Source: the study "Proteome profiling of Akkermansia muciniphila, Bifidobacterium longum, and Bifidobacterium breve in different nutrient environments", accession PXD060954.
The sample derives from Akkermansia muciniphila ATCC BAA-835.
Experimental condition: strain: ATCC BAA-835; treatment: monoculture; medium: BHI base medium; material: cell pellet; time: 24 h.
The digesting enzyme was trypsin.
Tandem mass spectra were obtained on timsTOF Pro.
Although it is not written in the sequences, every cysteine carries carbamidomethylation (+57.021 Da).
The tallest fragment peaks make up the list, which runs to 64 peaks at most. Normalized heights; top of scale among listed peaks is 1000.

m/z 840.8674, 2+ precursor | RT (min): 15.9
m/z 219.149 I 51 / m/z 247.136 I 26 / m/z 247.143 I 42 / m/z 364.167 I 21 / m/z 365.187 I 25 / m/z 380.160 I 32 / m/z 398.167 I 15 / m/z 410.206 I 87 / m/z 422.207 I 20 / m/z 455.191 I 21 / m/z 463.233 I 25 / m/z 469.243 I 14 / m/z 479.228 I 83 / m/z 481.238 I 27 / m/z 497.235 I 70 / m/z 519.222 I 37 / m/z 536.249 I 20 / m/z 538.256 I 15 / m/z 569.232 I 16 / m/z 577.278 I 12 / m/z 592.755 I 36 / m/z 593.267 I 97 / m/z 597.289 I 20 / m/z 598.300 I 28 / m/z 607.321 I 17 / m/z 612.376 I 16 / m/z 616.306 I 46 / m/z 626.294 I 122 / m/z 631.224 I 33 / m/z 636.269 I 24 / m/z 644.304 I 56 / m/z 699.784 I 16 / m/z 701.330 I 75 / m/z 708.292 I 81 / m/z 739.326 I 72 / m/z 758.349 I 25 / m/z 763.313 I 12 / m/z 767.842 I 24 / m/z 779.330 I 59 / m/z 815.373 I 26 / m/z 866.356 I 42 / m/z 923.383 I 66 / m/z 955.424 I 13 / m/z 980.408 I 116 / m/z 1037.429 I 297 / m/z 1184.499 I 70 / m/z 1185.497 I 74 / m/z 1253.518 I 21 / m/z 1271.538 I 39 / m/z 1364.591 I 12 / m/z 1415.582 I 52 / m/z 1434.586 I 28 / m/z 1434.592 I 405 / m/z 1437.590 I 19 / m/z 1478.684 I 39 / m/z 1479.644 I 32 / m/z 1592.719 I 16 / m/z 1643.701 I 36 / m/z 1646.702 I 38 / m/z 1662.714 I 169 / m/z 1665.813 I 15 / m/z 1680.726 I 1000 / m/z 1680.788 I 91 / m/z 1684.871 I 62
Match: FVYSFGGGSADGNGSMK
Estimated confidence: 99%
Mods: none | Precursor mass error: -2.8 ppm | Backbone bonds with an ion: 13 of 16 | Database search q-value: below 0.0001 | Measured neutral mass: 1679.720 Da
Labelled peaks: 1680.726 -> p, 1434.592 -> y15, 1037.429 -> y12, 626.294 -> b5-H2O, 980.408 -> y11, 593.267 -> y6, 410.206 -> b3, 479.228 -> b4-H2O, 708.292 -> y7, 701.330 -> b6, 1185.497 -> y13 13C, 1184.499 -> y13, 497.235 -> b4, 923.383 -> y10, 779.330 -> y8, 644.304 -> b5, 219.149 -> a2, 247.143 -> b2, 866.356 -> y9, 1271.538 -> y14, 519.222 -> y12 2+, 592.755 -> y13 2+, 380.160 -> int(YSF-H2O), 815.373 -> b8, 758.349 -> b7, 365.187 -> y3, 636.269 -> y14 2+, 1253.518 -> y14-H2O, 455.191 -> int(YSFG), 536.249 -> y5, 422.207 -> y4, 398.167 -> int(YSF), 469.243 -> a4, 955.424 -> b10-H2O